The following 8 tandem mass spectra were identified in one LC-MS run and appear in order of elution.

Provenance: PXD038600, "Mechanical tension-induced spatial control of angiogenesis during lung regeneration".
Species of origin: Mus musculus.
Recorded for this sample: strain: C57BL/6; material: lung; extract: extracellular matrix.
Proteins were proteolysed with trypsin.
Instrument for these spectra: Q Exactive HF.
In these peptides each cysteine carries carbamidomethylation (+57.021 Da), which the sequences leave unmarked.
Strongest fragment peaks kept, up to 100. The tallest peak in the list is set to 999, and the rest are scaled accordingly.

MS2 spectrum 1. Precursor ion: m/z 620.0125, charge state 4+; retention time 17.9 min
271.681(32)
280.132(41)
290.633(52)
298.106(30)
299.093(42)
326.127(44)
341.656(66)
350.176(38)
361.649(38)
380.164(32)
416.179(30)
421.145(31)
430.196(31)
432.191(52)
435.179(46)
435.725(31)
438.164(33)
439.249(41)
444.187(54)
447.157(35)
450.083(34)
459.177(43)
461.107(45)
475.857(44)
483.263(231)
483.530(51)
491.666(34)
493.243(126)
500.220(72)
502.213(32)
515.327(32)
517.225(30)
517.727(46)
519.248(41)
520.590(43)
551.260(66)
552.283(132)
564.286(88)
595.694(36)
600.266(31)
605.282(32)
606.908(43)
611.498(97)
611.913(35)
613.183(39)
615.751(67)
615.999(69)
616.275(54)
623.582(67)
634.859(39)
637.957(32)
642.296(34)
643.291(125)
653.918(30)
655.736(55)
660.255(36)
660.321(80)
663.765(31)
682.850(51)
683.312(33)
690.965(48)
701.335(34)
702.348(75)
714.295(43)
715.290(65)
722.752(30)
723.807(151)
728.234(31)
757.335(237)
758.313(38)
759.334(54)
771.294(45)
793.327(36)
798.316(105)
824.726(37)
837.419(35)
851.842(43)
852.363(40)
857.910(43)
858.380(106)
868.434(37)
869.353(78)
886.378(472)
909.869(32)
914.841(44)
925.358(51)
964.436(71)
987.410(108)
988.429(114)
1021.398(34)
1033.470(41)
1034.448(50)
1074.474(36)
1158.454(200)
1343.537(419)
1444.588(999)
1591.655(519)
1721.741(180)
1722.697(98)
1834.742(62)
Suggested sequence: ARGPTCNEFTGQCHCHAGFGGR 0.99
Explained intensity: 51%; Backbone bonds with an ion: 11 of 21; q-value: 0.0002
Matched peaks: 493.24 y(5) | 564.29 y(6) | 701.34 y(7) | 1158.45 y(10) | 1343.54 y(12) | 1444.59 y(13) | 1591.66 y(14) | 1834.74 y(16) | 483.26 b(5) | 643.29 b(6) | 757.34 b(7) | 886.38 b(8) | 517.23 b(9) 2+ | 1021.40 b(18) 2+ | 663.77 y(12)-NH3 2+ | 714.30 y(13)-NH3 2+ | 851.84 y(15)-H2O 2+ | 869.35 b(8)-NH3 | 435.18 b(8)-NH3 2+ | 858.38 a(8) | 615.75 precursor-NH3 4+ | 616.00 precursor-NH3 4+ isotope

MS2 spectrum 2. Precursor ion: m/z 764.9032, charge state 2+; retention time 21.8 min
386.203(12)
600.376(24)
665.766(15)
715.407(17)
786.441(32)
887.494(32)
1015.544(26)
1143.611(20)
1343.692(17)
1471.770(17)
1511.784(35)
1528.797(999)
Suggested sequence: GKAEQQTADQLLAR 0.99
Explained intensity: 96%; Backbone bonds with an ion: 8 of 13; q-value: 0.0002
Matched peaks: 600.38 y(5) | 715.41 y(6) | 786.44 y(7) | 887.49 y(8) | 1015.54 y(9) | 1143.61 y(10) | 1343.69 y(12) | 1471.77 y(13) | 386.20 b(4) | 1528.80 precursor

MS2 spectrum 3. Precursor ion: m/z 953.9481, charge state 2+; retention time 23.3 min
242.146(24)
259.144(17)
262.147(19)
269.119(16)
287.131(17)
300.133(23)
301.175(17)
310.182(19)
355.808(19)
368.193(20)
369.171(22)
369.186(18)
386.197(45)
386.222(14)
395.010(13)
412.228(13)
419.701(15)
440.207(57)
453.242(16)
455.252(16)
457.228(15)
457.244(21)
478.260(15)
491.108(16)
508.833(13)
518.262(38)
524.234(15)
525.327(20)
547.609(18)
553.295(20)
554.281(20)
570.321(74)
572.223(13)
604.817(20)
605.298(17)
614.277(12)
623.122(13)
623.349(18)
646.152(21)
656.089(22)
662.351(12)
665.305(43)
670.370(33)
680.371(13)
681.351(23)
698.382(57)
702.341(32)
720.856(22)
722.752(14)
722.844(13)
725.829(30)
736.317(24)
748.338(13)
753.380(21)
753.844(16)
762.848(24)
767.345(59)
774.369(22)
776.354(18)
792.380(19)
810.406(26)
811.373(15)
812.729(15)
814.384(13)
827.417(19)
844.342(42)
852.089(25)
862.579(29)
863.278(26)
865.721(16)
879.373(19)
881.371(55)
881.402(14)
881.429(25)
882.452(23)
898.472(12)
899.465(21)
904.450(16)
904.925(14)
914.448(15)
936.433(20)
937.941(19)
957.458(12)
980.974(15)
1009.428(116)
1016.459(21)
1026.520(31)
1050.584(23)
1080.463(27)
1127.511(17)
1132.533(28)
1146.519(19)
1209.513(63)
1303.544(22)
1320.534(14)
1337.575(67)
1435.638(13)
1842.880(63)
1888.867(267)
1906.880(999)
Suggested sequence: QGTVALQEAQDTM[Oxidation]QGTGR 0.99
Explained intensity: 55%; Backbone bonds with an ion: 10 of 17; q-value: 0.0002
Matched peaks: 518.26 y(5) | 665.31 y(6) | 881.37 y(8) | 1009.43 y(9) | 1080.46 y(10) | 1209.51 y(11) | 1337.58 y(12) | 725.83 y(13) 2+ | 287.13 b(3) | 386.20 b(4) | 457.24 b(5) | 570.32 b(6) | 698.38 b(7) | 827.42 b(8) | 898.47 b(9) | 1026.52 b(10) | 748.34 y(7)-H2O | 1320.53 y(12)-NH3 | 881.40 y(17)-NH3 2+ | 269.12 b(3)-H2O | 368.19 b(4)-H2O | 369.17 b(4)-NH3 | 440.21 b(5)-NH3 | 553.30 b(6)-NH3 | 680.37 b(7)-H2O | 681.35 b(7)-NH3 | 810.41 b(8)-NH3 | 881.43 b(9)-NH3 | 259.14 a(3) | 1906.88 precursor

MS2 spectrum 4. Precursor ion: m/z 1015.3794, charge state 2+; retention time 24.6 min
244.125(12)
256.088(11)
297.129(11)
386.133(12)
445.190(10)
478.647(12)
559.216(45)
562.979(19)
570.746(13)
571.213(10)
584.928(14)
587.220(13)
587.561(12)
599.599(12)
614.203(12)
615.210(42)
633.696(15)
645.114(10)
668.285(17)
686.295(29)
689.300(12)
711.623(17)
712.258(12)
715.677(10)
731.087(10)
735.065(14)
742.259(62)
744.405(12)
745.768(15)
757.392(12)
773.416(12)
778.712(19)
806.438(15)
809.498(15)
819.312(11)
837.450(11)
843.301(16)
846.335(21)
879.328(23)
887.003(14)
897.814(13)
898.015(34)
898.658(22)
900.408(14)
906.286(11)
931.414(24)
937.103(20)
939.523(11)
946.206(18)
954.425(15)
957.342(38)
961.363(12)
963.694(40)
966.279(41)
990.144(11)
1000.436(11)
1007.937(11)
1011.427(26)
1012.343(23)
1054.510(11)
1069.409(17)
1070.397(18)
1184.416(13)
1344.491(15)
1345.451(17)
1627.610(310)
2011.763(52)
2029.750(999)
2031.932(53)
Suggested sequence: DGTEPSVCDPETGACM[Oxidation]CK 0.90
Explained intensity: 62%; Backbone bonds with an ion: 8 of 17; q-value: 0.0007
Matched peaks: 614.20 y(4) | 742.26 y(6) | 843.30 y(7) | 1069.41 y(9) | 1184.42 y(10) | 1344.49 y(11) | 1627.61 y(14) | 587.22 b(6) | 686.30 b(7) | 846.34 b(8) | 961.36 b(9) | 256.09 b(3)-H2O | 668.29 b(7)-H2O | 2029.75 precursor | 559.22 int. PSVCD

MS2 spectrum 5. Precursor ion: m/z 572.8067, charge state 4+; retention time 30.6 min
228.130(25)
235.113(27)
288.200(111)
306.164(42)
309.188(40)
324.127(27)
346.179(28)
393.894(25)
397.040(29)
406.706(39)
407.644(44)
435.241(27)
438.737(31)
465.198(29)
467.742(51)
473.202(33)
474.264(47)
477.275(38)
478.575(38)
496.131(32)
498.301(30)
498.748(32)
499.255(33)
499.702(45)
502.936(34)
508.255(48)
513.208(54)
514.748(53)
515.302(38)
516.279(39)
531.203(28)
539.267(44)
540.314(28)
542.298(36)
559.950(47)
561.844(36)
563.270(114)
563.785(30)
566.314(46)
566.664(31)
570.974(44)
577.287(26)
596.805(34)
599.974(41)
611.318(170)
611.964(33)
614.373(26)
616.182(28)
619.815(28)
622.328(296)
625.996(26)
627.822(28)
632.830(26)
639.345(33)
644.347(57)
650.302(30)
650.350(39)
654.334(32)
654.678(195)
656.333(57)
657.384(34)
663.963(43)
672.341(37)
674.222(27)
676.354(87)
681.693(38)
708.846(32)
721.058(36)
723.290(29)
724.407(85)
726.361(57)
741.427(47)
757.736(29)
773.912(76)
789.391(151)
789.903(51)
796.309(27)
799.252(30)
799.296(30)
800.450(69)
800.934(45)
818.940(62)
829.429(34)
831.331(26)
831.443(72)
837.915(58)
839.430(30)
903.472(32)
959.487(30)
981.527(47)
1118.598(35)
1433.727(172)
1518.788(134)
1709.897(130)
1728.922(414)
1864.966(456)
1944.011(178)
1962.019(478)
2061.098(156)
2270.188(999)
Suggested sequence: QVVPHEHRPEIELLHADLR 0.99
Explained intensity: 39%; Backbone bonds with an ion: 9 of 18; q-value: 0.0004
Matched peaks: 288.20 y(2) | 474.26 y(4) | 611.32 y(5) | 306.16 y(5) 2+ | 724.41 y(6) | 540.31 y(9) 2+ | 1864.97 y(15) | 622.33 y(15) 3+ | 1962.02 y(16) | 981.53 y(16) 2+ | 654.68 y(16) 3+ | 2061.10 y(17) | 228.13 b(2) | 726.36 b(12) 2+ | 644.35 y(11)-H2O 2+ | 1709.90 y(14)-H2O | 1944.01 y(16)-H2O | 309.19 b(3)-H2O | 672.34 b(6)-H2O | 1433.73 b(12)-H2O | 773.91 b(13)-H2O 2+ | 324.13 int. HAD

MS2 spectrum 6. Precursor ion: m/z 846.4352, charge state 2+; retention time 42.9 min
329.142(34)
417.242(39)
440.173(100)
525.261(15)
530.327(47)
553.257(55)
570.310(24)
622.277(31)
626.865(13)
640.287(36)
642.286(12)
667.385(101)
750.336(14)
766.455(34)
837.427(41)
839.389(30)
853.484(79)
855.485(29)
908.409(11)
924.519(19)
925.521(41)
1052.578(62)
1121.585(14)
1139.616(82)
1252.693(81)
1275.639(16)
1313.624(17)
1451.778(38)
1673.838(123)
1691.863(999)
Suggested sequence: [Gln->pyro-Glu]-QEAQLSQASVHLLER 0.99
Explained intensity: 90%; Backbone bonds with an ion: 10 of 14; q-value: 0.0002
Matched peaks: 417.24 y(3) | 530.33 y(4) | 667.39 y(5) | 766.46 y(6) | 853.48 y(7) | 924.52 y(8) | 1052.58 y(9) | 1139.62 y(10) | 570.31 y(10) 2+ | 1252.69 y(11) | 1451.78 y(13) | 440.17 b(4) | 553.26 b(5) | 640.29 b(6) | 839.39 b(8) | 1275.64 b(12) | 1121.59 y(10)-H2O | 622.28 b(6)-H2O | 750.34 b(7)-H2O | 908.41 b(9)-H2O | 525.26 a(5) | 837.43 precursor-H2O 2+ | 1691.86 precursor | 329.14 int. EAQ

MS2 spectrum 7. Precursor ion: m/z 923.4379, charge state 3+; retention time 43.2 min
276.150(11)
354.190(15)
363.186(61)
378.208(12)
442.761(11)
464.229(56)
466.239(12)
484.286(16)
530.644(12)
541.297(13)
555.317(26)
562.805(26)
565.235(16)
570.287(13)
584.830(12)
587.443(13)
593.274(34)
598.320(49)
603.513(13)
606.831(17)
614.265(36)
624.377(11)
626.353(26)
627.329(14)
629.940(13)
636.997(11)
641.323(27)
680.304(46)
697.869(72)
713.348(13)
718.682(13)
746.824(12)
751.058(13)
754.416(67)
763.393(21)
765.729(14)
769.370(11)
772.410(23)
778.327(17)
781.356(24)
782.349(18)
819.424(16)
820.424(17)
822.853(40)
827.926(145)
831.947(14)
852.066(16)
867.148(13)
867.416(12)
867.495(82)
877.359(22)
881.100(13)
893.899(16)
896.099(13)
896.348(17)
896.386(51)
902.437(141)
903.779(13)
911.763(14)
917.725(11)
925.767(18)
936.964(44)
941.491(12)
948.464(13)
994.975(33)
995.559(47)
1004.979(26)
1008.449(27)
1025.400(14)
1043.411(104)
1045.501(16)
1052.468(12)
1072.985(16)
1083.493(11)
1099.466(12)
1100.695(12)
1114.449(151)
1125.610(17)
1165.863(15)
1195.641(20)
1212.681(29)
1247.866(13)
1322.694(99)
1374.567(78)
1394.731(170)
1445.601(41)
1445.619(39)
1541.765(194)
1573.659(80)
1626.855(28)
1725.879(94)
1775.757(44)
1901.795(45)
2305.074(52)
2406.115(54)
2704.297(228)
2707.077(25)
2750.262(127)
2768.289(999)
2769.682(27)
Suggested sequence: KNQLAAQIQEAQAM[Oxidation]LAM[Oxidation]DTSETSEK 0.99
Explained intensity: 66%; Backbone bonds with an ion: 20 of 24; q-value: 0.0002
Matched peaks: 276.15 y(2) | 363.19 y(3) | 464.23 y(4) | 593.27 y(5) | 680.30 y(6) | 781.36 y(7) | 896.39 y(8) | 1043.41 y(9) | 1114.45 y(10) | 614.27 y(11) 2+ | 1374.57 y(12) | 1445.62 y(13) | 1573.66 y(14) | 822.85 y(15) 2+ | 1901.80 y(17) | 484.29 b(4) | 555.32 b(5) | 626.35 b(6) | 754.42 b(7) | 867.50 b(8) | 995.56 b(9) | 562.81 b(10) 2+ | 1195.64 b(11) | 598.32 b(11) 2+ | 1394.73 b(13) | 697.87 b(13) 2+ | 1541.77 b(14) | 827.93 b(15) 2+ | 1725.88 b(16) | 936.96 b(17) 2+ | 2305.07 b(21) | 2406.12 b(22) | 1025.40 y(9)-H2O | 778.33 y(14)-H2O 2+ | 819.42 b(15)-NH3 2+ | 2768.29 precursor

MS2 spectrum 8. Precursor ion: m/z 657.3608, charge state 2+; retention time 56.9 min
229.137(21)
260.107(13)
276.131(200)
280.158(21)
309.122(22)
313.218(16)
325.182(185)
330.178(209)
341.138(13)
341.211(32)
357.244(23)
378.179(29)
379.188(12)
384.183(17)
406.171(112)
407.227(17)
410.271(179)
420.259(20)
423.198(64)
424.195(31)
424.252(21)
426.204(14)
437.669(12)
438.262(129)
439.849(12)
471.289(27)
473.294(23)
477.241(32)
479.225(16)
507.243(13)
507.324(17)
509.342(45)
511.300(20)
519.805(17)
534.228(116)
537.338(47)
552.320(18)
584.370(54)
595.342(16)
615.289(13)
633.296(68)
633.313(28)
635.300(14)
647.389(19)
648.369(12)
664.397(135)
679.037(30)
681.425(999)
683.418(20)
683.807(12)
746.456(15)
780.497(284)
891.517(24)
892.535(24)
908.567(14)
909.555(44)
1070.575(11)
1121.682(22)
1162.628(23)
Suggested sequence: [Gln->pyro-Glu]-QFFQVPLNIPK 0.99
Explained intensity: 66%; Backbone bonds with an ion: 7 of 10; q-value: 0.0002
Matched peaks: 357.24 y(3) | 471.29 y(4) | 584.37 y(5) | 681.43 y(6) | 341.21 y(6) 2+ | 780.50 y(7) | 908.57 y(8) | 406.17 b(3) | 534.23 b(4) | 633.30 b(5) | 1070.58 b(9) | 664.40 y(6)-NH3 | 891.52 y(8)-NH3 | 519.81 y(9)-NH3 2+ | 615.29 b(5)-H2O | 378.18 a(3) | 648.37 precursor-H2O 2+ | 276.13 int. FQ | 325.18 int. QVP | 423.20 int. FFQ | 424.25 int. VPLN